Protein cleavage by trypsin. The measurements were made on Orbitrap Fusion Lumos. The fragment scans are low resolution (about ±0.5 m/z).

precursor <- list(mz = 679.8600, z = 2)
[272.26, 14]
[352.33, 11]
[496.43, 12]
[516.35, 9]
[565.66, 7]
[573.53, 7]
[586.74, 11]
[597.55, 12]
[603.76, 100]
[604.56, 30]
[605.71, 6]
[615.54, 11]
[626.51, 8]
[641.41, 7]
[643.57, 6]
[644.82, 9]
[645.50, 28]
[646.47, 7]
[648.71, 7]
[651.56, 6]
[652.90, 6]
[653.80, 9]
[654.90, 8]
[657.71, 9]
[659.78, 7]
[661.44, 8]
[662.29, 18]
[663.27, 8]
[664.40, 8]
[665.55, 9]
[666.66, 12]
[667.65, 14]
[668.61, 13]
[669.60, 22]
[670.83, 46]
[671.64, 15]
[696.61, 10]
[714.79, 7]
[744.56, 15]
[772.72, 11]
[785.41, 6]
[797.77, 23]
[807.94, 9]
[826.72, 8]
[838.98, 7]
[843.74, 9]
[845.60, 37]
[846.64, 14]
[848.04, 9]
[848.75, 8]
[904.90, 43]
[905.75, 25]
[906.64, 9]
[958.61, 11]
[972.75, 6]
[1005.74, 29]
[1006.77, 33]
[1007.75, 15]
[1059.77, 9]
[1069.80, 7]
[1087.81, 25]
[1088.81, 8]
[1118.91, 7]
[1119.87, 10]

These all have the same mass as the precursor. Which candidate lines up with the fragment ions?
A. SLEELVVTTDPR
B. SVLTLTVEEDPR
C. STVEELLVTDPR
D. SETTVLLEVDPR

SVLTLTVEEDPR, listed as B.

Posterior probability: 0.99
Ion assignments: precursor-H2O 2+ = 670.83 | y7 = 845.60 | y5 = 645.50 | b10 = 1087.81 | y6 = 744.56 | y2 = 272.26 | y7 iso1 = 846.64 | b6-H2O = 597.55 | b5-H2O = 496.43 | y8 = 958.61 | b6 = 615.54 | b7-H2O = 696.61 | y9 = 1059.77 | y4 = 516.35 | b8 = 843.74 | b10 iso1 = 1088.81 | b7 = 714.79 | b10-H2O = 1069.80 | y5 iso1 = 646.47 | b9 = 972.75